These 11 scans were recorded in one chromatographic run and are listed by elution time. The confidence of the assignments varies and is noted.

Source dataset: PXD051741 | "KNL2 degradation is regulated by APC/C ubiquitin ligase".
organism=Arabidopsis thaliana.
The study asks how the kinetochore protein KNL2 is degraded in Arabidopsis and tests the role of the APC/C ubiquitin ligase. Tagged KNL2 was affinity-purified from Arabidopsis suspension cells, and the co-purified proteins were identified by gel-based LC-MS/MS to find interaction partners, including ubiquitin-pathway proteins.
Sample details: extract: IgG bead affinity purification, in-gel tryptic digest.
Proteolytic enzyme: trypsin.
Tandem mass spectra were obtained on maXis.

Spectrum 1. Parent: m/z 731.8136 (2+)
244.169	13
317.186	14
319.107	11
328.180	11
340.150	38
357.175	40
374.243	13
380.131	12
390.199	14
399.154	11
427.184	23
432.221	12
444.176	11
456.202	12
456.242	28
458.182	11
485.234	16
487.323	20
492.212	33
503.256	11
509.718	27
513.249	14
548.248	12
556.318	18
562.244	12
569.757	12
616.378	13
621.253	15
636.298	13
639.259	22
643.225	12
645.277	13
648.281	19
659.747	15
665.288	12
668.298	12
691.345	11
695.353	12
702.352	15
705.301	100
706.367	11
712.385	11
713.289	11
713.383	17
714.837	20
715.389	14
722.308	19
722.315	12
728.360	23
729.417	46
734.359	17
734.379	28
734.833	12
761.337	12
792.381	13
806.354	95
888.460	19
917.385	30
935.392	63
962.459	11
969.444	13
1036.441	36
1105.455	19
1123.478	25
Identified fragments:
390.199 → y3 +NEK
648.281 → y5 +EE
705.301 → y6 +G
806.354 → y7 +T
935.392 → y8 +E
1036.441 → y9 +T
1123.478 → y10 +S
562.244 → y10^2
340.150 → b3 +[Gln->pyro-Glu]-QEV
427.184 → b4 +S
917.385 → y8-H2O
509.718 → y9-H2O^2
1105.455 → y10-H2O
639.259 → b6-H2O
Interpretation: [Gln->pyro-Glu]-QEVSTETGEENEK - 99%
Mods: cyclisation to pyroglutamate on the N-terminus
Formula: C58H91N15O29
Mass error: +1.3 ppm
Cleavages seen: 7 of 12

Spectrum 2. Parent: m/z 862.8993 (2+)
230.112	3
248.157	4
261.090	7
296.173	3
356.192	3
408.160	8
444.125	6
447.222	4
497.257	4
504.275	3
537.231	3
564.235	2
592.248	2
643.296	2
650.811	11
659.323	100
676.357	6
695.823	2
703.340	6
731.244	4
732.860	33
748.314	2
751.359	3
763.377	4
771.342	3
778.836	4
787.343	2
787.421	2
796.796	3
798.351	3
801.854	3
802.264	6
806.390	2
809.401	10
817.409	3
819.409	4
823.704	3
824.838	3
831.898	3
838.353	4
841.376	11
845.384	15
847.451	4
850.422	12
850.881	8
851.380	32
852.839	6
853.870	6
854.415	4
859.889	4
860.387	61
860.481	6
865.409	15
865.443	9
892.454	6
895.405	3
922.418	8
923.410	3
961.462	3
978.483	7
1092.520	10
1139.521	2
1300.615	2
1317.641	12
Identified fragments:
248.157 → y2 +TK
504.275 → y4 +QQ
676.357 → y6 +TA
850.422 → y8 +SS
978.483 → y9 +Q
1092.520 → y10 +N
1317.641 → y12 +PQ
659.323 → y12^2
732.860 → y13^2 +F
261.090 → b2 +ME
408.160 → b3 +F
961.462 → y9-NH3
1300.615 → y12-NH3
650.811 → y12-NH3^2
230.112 → QT internal
Interpretation: MEFPQNQSSTAQQTK - 99%
Mods: none
Formula: C71H113N21O27S
Mass error: +0.3 ppm
Cleavages seen: 8 of 14

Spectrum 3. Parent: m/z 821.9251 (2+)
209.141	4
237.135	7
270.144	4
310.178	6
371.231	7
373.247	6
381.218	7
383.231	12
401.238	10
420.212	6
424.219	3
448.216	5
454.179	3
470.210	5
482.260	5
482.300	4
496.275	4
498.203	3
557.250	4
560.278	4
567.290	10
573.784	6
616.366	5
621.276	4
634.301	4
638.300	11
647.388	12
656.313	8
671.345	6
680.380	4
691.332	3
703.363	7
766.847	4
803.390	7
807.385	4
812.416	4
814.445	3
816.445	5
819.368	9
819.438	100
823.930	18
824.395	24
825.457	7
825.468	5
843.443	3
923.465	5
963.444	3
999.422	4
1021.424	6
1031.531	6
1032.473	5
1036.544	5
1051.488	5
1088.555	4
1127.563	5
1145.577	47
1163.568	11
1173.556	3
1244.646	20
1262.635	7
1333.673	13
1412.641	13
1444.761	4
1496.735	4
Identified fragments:
310.178 → y2 +YK
671.345 → b6
963.444 → b8 +YE
1163.568 → b10 +SI
1262.635 → b11 +V
1333.673 → b12 +A
1496.735 → b13 +Y
1032.473 → b9-H2O
371.231 → SIVA internal
Interpretation: RGQSELYESIVAYK - 90%
Mods: none
Formula: C73H115N19O24
Mass error: -0.4 ppm
Cleavages seen: 6 of 13

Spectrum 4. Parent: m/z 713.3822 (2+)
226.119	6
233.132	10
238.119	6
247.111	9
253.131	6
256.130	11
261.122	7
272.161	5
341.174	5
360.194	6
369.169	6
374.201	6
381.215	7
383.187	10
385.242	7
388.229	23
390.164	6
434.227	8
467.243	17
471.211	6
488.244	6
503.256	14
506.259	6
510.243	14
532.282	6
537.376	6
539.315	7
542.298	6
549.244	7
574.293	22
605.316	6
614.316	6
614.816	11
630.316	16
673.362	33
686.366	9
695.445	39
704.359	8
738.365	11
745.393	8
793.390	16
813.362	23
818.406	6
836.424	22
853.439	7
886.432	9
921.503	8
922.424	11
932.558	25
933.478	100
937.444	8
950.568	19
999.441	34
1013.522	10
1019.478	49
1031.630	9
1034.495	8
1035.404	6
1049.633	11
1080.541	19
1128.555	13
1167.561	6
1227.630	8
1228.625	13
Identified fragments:
381.215 → y3 +FSK
738.365 → y6 +EDL
1013.522 → y8 +KF
1128.555 → y9 +D
1227.630 → y10 +V
614.316 → y10^2
605.316 → y10-H2O^2
Interpretation: VVVDKFEDLFSK - 90%
Mods: none
Formula: C67H104N14O20
Mass error: -3.7 ppm
Cleavages seen: 5 of 11

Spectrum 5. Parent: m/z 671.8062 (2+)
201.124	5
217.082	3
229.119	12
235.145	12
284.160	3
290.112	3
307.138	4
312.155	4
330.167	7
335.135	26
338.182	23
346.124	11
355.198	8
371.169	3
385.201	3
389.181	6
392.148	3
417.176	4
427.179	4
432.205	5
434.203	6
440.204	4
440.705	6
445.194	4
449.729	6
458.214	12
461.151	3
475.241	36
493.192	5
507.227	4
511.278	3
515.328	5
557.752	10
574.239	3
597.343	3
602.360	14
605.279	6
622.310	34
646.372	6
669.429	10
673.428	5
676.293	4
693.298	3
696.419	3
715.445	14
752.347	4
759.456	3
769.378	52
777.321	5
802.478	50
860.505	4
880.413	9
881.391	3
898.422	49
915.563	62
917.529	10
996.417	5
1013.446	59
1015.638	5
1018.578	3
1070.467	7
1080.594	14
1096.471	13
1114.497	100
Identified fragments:
338.182 → y2 +YR
475.241 → y3 +H
622.310 → y4 +F
769.378 → y5 +F
898.422 → y6 +E
1013.446 → y7 +D
507.227 → y7^2
1114.497 → y8 +T
557.752 → y8^2
229.119 → b2 +DI
330.167 → b3 +T
445.194 → b4 +D
574.239 → b5 +E
458.214 → y3-NH3
605.279 → y4-NH3
752.347 → y5-NH3
880.413 → y6-H2O
881.391 → y6-NH3
440.705 → y6-H2O^2
996.417 → y7-NH3
312.155 → b3-H2O
427.179 → b4-H2O
201.124 → a2
217.082 → TD internal
346.124 → TDE internal
392.148 → DEF internal
432.205 → FFH internal
493.192 → TDEF internal
Interpretation: DITDEFFHYR - 99%
Mods: none
Formula: C62H83N15O19
Mass error: -0.8 ppm
Cleavages seen: 7 of 9
Taxon: Arabidopsis thaliana

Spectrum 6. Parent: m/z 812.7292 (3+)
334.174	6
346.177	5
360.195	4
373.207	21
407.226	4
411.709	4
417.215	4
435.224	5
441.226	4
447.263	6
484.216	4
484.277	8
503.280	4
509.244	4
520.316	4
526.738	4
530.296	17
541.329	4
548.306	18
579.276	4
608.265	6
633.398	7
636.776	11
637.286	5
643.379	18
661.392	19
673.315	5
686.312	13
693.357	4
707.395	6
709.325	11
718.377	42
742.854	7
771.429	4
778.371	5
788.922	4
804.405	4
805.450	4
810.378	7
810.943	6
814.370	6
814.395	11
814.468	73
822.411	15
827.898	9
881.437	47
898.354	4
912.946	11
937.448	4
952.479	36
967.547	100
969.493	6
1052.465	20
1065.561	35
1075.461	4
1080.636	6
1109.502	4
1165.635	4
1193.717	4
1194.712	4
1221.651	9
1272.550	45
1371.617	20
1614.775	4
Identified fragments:
373.207 → y3 +PEK
718.377 → y6 +PFT
881.437 → y7 +Y
441.226 → y7^2
952.479 → y8 +A
1065.561 → y9 +L
1221.651 → y11 +GV
1614.775 → y14 +DDY
509.244 → b5
709.325 → b7 +EA
822.411 → b8 +I
411.709 → b8^2
1052.465 → b10 +DD
526.738 → b10^2
608.265 → b11^2 +Y
1272.550 → b12 +G
636.776 → b12^2
1371.617 → b13 +V
686.312 → b13^2
742.854 → b14^2 +L
778.371 → b15^2 +A
804.405 → b8-H2O
346.177 → PFT internal
447.263 → VLAY internal
Interpretation: HSNVAEAIDDYGVLAYPFTPEK - 99%
Mods: none
Formula: C111H162N26O36
Mass error: +0.5 ppm
Cleavages seen: 11 of 21

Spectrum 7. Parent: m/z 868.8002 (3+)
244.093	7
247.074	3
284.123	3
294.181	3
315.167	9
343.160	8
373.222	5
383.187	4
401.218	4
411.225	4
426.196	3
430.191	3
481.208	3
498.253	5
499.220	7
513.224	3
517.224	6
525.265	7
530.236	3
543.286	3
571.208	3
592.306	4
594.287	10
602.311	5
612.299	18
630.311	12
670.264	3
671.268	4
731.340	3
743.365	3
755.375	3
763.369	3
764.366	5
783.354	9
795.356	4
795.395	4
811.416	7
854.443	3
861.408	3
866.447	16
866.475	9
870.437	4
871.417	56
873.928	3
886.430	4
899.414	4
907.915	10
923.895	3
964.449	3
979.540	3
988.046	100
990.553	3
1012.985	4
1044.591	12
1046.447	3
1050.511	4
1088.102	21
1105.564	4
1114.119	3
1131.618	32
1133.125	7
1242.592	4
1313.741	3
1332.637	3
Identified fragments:
988.046 → y18^2
1044.591 → y19^2 +I
1088.102 → y20^2 +S
1131.618 → y21^2 +S
244.093 → b3 +GGE
343.160 → b4 +V
430.191 → b5 +S
517.224 → b6 +S
630.311 → b7 +I
979.540 → y18-NH3^2
499.220 → b6-H2O
612.299 → b7-H2O
315.167 → a4
602.311 → a7
Interpretation: GGEVSSIPYGMIVWSTGIGTRPVIK - 60% or anything else - 40%

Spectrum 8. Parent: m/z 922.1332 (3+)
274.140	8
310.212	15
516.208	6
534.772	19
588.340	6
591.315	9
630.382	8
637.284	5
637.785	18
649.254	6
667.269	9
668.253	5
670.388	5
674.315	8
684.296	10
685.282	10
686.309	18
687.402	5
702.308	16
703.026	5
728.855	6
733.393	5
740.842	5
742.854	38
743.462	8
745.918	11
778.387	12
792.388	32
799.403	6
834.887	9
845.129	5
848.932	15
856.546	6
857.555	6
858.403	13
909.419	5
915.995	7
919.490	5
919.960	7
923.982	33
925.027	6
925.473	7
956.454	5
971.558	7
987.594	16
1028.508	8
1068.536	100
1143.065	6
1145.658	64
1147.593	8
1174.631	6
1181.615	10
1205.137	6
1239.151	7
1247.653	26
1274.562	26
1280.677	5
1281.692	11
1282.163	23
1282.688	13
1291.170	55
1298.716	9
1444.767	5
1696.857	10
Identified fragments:
858.403 → y8
1068.536 → y10 +PL
534.772 → y10^2
1181.615 → y11 +L
591.315 → y11^2
1280.677 → y12 +V
745.918 → y14^2 +PL
1274.562 → b11
637.785 → b11^2
686.309 → b12^2 +P
742.854 → b13^2 +L
792.388 → b14^2 +V
1696.857 → b15 +L
848.932 → b15^2
310.212 → PLV internal
Interpretation: FTLLC[Carbamidomethyl]HAAC[Carbamidomethyl]EAPLVLPLGGFTYGEK - 90%
Mods: carbamidomethylation on C5 and carbamidomethylation on C9
Formula: C127H194N30O35S2
Mass error: +0.5 ppm
Cleavages seen: 6 of 24

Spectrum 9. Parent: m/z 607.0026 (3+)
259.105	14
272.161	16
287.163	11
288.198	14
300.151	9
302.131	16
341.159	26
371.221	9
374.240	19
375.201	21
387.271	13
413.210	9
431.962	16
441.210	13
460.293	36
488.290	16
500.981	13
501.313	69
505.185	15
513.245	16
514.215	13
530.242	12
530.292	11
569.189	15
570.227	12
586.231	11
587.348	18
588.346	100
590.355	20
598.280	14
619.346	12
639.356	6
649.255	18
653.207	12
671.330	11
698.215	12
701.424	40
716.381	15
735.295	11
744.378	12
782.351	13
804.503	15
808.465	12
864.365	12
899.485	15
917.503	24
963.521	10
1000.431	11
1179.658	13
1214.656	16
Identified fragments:
387.271 → y3 +IVR
501.313 → y5 +GG
588.346 → y6 +S
701.424 → y7 +L
917.503 → y9 +DT
375.201 → b4
488.290 → b5 +I
587.348 → b6 +V
899.485 → y9-H2O
460.293 → a5
302.131 → VSD internal
Interpretation: GLFGIVSDIDTLSGGIVR - 90%
Mods: none
Formula: C81H135N21O26
Mass error: -1.5 ppm
Cleavages seen: 8 of 17

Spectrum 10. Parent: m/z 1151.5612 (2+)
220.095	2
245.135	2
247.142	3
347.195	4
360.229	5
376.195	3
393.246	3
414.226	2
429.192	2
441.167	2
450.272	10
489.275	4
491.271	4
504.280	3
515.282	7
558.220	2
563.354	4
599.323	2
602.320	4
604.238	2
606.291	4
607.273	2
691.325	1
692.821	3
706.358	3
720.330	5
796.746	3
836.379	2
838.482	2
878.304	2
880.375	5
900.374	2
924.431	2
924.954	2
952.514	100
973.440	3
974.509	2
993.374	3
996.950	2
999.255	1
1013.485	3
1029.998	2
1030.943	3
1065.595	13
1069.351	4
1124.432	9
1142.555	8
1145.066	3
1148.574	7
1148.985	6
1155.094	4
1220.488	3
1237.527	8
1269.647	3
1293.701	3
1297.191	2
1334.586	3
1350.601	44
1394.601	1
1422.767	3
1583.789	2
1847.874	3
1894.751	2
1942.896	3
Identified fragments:
393.246 → y3 +FVK
450.272 → y4 +G
563.354 → y5 +L
952.514 → y8 +PEY
1065.595 → y9 +I
1293.701 → y11 +DI
1422.767 → y12 +E
1942.896 → y16
247.142 → b2 +VF
360.229 → b3 +I
491.271 → b4 +M
606.291 → b5 +D
720.330 → b6 +N
880.375 → b7 +C[Carbamidomethyl]
1124.432 → b9 +ED
1237.527 → b10 +I
1350.601 → b11 +I
1220.488 → b10-NH3
1142.555 → parent-H2O^2
Interpretation: VFIMDNC[Carbamidomethyl]EDIIPEYLGFVK - 99%
Mods: carbamidomethylation on C7
Formula: C106H160N22O31S2
Mass error: +0.7 ppm
Cleavages seen: 13 of 18

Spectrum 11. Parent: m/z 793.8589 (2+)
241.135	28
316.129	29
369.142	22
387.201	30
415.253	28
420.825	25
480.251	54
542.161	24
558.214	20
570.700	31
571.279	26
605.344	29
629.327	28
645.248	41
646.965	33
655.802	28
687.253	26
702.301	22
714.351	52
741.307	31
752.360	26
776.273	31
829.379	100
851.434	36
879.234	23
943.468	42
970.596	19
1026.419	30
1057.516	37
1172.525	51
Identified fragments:
480.251 → y4
714.351 → y6 +SF
829.379 → y7 +D
1172.525 → y10 +DDL
316.129 → b3 +[Gln->pyro-Glu]-QFG
645.248 → b6 +VDD
655.802 → y12-H2O^2
741.307 → b7-NH3
Interpretation: [Gln->pyro-Glu]-QFGVDDLDSFFSAR - 90%
Mods: cyclisation to pyroglutamate on the N-terminus
Formula: C72H99N17O24
Mass error: -1.0 ppm
Cleavages seen: 6 of 13